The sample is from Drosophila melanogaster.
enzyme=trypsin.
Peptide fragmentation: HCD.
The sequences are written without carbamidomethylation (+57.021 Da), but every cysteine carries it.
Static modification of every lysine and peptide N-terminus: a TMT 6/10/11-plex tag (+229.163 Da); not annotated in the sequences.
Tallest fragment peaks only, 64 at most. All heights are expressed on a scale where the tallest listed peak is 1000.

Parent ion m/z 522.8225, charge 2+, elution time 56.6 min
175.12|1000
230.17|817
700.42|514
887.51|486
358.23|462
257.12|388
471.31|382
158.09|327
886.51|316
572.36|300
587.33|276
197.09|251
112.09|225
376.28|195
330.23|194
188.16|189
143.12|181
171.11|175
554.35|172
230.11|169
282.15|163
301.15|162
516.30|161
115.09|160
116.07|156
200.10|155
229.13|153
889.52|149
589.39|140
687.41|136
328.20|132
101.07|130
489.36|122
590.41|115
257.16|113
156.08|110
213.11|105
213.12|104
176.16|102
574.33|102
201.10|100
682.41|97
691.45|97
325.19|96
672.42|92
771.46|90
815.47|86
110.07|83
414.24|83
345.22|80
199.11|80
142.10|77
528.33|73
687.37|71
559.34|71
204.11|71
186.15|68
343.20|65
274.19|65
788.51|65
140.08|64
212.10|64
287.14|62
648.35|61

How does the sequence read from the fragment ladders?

Precursor neutral mass is 1043.630 Da (m/z 522.8225, charge state 2+).

y series read C-terminus first; origin at water plus a proton (19.018):
y1 175.12: +156.10 = R
y2 274.19: +99.07 = V
y3 345.22: +71.03 = A
y5 574.33: +229.11 = tentatively Q + T, order unknown
y6 687.41: +113.08 = L/I
Whole peptide (MH+) minus the last y ion: 357.23 = Q with the terminal +229.16

b series, read from the N-terminus, beginning at a proton (1.007):
b1 358.23: +357.22 = Q with the terminal +229.16
b2 471.31: +113.08 = L/I
b3 572.36: +101.05 = T
b4 700.42: +128.06 = Q
b5 771.46: +71.04 = A
Interval from the last b ion to the full peptide (MH+ less H2O): 255.17 = tentatively R + V, order unknown

Match: QLTQAVR, calculated mass 1043.629 Da. The steps do not tell L from I, so the letters chosen there are not shown by the ladders.

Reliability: 99%
Peak identities: 101.07 imm Q | 112.09 imm R-NH3 | 158.09 y1-NH3 | 175.12 y1 | 230.17 whole tag | 257.16 y2-NH3 | 274.19 y2 | 301.15 internal TQA | 325.19 internal LTQ-H2O | 328.20 y3-NH3 | 330.23 a1 | 343.20 internal LTQ | 345.22 y3 | 358.23 b1 | 414.24 internal LTQA | 471.31 b2 | 554.35 b3-H2O | 572.36 b3 | 574.33 y5 | 672.42 a4 | 682.41 b4-H2O | 687.41 y6 | 700.42 b4 | 771.46 b5